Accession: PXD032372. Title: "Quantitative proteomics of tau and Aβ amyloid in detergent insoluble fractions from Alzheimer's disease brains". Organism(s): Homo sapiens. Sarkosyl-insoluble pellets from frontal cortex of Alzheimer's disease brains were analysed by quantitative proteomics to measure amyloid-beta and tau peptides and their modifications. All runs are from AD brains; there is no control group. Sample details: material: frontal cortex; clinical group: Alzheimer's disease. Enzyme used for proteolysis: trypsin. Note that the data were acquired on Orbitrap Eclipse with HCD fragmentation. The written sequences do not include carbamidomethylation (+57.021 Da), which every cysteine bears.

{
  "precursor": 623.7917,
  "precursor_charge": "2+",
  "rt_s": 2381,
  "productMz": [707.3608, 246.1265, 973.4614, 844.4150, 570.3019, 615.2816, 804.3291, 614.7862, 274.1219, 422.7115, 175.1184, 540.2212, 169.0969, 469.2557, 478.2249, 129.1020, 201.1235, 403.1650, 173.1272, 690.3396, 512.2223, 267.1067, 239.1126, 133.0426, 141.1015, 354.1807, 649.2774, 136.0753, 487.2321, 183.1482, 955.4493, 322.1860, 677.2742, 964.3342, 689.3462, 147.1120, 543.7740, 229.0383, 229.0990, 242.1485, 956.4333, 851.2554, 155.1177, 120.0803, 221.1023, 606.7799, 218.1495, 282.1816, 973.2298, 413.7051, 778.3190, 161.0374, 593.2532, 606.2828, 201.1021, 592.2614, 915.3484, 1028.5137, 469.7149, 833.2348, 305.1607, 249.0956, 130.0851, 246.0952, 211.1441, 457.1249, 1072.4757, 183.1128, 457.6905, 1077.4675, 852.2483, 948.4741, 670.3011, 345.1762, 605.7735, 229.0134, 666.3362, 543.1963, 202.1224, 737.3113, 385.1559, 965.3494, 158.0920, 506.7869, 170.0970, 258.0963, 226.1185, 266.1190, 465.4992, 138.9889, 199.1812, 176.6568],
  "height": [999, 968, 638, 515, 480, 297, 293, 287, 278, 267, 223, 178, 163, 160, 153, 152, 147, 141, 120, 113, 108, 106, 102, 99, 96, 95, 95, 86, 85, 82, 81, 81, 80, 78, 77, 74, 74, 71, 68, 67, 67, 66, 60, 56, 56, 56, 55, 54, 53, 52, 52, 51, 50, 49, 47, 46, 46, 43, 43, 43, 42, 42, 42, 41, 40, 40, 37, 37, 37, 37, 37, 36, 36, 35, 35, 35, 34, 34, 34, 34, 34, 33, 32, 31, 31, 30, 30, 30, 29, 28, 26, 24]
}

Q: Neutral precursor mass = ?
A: 1245.569 Da = 2 × (m/z − 1.00728).

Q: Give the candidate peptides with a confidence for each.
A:
1. CIEHHTFFR 99%

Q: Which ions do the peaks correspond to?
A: y1 175.1184 | y2 322.1860 | y3 469.2557 | y4 570.3019 | y5 707.3608 | y5++ 354.1807 | y6 844.4150 | y6++ 422.7115 | y7 973.4614 | y7++ 487.2321 | y8++ 543.7740 | b2 274.1219 | b3 403.1650 | b4 540.2212 | b5 677.2742 | b6 778.3190 | b8 1072.4757 | y1-NH3 158.0920 | y2-NH3 305.1607 | y5-H2O 689.3462 | y5-NH3 690.3396 | y5-H2O++ 345.1762 | y6-H2O++ 413.7051 | y7-H2O 955.4493 | y7-NH3 956.4333 | y7-H2O++ 478.2249 | b3-H2O 385.1559 | a1 133.0426 | a2 246.1265 | precursor-H2O++ 614.7862 | precursor-NH3++ 615.2816 | internal HT-H2O 221.1023 | internal HT 239.1126 | internal EH-H2O 249.0956 | internal EH 267.1067 | imm(F) 120.0803

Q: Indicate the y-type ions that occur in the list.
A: y1, y2, y3, y4, y5, y6, y7 and y8.

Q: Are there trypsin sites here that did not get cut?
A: No missed cleavages.

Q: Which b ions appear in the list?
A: b2, b3, b4, b5, b6 and b8.